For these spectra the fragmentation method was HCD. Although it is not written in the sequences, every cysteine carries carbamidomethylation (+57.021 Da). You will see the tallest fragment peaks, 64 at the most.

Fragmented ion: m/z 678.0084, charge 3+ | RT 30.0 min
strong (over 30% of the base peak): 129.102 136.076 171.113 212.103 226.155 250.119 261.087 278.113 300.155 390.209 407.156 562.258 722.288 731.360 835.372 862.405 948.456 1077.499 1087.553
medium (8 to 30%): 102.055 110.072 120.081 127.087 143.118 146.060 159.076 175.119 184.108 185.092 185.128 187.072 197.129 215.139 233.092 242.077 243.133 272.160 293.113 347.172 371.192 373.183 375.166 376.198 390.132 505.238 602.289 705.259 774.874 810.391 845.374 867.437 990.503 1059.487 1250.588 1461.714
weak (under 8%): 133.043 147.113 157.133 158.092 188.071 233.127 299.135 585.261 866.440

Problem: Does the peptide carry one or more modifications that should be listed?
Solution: No, nothing to report.

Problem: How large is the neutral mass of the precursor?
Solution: 2031.003 Da, i.e. (m/z − 1.00728) × 3.

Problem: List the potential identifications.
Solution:
- IGEIASPNYPKPYPENSR: 0.99

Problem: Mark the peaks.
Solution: {"1087.553": "y9", "862.405": "y7", "136.076": "Y immonium", "300.155": "b3", "171.113": "b2", "731.360": "y12^2", "102.055": "E immonium", "175.119": "y1", "602.289": "y5", "375.166": "internal-PNY", "143.118": "a2", "774.874": "y13^2", "272.160": "a3", "810.391": "y14^2", "990.503": "y8", "1461.714": "y12", "505.238": "y4", "371.192": "internal-GEIA", "845.374": "y7-17", "585.261": "y5-17", "299.135": "internal-SPN", "158.092": "y1-17"}

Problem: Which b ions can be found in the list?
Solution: b2 and b3.

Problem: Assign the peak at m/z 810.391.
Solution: That's y14^2 at m/z 810.391, in other words the last 14 residues (ASPNYPKPYPENSR), charge 2+.

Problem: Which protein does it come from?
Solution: Complement C1s subcomponent (C1S, P09871), residues 184 to 201.

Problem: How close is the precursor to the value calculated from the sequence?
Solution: Calc. m/z 678.0093, error -1.4 ppm.